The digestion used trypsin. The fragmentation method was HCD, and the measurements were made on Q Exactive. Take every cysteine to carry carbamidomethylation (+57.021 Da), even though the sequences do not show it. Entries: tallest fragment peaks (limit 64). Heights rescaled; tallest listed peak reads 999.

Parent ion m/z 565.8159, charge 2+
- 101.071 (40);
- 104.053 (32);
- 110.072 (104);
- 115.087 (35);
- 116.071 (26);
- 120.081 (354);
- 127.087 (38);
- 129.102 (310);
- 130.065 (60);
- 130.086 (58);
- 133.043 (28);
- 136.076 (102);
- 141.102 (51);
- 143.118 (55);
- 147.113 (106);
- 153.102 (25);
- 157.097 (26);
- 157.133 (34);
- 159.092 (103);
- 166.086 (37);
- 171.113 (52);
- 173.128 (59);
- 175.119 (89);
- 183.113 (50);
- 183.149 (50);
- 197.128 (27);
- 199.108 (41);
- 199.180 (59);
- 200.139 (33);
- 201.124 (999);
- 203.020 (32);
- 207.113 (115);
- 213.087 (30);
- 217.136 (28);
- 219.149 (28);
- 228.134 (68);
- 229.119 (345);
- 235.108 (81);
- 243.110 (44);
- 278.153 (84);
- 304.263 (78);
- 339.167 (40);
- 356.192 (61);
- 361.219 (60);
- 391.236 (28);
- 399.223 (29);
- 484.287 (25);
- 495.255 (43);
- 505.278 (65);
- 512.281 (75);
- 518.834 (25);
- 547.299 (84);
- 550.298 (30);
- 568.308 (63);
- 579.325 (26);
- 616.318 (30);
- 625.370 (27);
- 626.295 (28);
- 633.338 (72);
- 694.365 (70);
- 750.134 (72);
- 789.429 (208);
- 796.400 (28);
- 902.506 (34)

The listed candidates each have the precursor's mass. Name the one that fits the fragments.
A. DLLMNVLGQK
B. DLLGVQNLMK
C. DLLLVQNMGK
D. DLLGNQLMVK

Final answer: B, DLLGVQNLMK.

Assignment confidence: secure
Fragment matches: y1 = 147.11, y2 = 278.15, y3 = 391.24, y4 = 505.28, y5 = 633.34, y7 = 789.43, y8 = 902.51, b2 = 229.12, b4 = 399.22, y1-H2O = 129.10, y1-NH3 = 130.09, y5-NH3 = 616.32, a2 = 201.12, internal QNL = 356.19, Imm-Q = 101.07, Imm-M = 104.05